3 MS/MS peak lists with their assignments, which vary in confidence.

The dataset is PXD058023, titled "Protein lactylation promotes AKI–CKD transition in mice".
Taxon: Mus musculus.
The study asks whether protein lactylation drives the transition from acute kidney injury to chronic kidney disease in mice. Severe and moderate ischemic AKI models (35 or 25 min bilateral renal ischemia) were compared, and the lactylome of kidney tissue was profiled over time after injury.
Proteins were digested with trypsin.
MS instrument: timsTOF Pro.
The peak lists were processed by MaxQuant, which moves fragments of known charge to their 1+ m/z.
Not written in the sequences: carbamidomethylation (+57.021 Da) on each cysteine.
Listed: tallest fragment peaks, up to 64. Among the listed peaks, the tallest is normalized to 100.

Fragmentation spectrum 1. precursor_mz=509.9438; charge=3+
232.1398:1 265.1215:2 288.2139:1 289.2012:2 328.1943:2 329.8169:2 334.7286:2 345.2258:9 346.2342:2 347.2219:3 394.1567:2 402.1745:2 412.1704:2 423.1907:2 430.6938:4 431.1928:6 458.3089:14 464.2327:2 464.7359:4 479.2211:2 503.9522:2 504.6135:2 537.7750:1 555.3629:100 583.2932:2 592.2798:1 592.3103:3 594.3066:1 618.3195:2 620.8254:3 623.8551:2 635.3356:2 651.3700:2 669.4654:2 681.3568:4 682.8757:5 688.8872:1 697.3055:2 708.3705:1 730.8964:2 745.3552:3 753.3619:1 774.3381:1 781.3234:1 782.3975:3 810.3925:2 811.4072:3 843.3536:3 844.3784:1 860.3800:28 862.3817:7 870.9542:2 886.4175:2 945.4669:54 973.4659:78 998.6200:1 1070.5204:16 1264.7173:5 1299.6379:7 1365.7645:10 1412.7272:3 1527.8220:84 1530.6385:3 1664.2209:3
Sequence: YTEHK(hib)DIPLGIR
Posterior probability: 0.90
Identified fragments: y5 (555.3629), p (1527.8220), b7 (973.4659), a7 (945.4669), b6 (860.3800), b8 (1070.5204), y4 (458.3089), y3 (345.2258), y11++ (682.8757), b6++ (430.6938), b10++ (620.8254), b5 (745.3552), b9++ (592.3103), b6-NH3 (843.3536), b9-H2O++ (583.2932), b3 (394.1567), b2 (265.1215), y3-NH3 (328.1943), y6++ (334.7286), y10-NH3++ (623.8551)

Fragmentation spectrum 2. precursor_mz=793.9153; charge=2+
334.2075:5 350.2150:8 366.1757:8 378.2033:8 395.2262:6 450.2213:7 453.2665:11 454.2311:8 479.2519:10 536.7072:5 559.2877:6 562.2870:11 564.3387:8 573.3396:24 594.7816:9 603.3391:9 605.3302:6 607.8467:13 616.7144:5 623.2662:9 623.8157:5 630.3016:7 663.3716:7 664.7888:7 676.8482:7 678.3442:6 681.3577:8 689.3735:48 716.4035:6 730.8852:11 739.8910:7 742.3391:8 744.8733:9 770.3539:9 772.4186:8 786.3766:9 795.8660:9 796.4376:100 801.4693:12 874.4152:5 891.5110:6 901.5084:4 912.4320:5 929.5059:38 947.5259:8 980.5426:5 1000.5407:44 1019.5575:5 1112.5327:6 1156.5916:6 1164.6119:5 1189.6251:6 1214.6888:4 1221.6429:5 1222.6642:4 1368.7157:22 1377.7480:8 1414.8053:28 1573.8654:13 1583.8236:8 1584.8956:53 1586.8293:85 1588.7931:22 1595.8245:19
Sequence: AFFFQEK(hib)SQIQK
Posterior probability: 0.25
Alternative assignments: AFFFQEKSQIQK(hib), 0.15; something unlisted, 0.60
Positional isomers that this scan does not fully resolve.
Identified fragments under the best match: y7-NH3 (929.5059), y10 (1368.7157), b6 (770.3539), y5 (603.3391), b3 (366.1757), y9 (1221.6429)

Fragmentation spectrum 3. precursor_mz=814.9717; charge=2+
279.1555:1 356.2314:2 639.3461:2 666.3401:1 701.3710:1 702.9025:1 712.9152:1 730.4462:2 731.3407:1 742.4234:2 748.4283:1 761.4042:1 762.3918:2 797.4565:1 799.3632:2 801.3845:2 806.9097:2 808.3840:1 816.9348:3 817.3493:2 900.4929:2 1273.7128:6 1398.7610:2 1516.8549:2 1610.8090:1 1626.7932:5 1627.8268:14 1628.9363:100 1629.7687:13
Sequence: LNKPADFIGKQALK(hib)
Posterior probability: 0.20
Alternative assignments: LNKPADFIGK(hib)QALK, 0.20; something unlisted, 0.60
Positional isomers that this scan does not fully resolve.
Identified fragments under the best match: p (1628.9363), y11 (1273.7128), y6 (730.4462), b6 (639.3461), b3 (356.2314)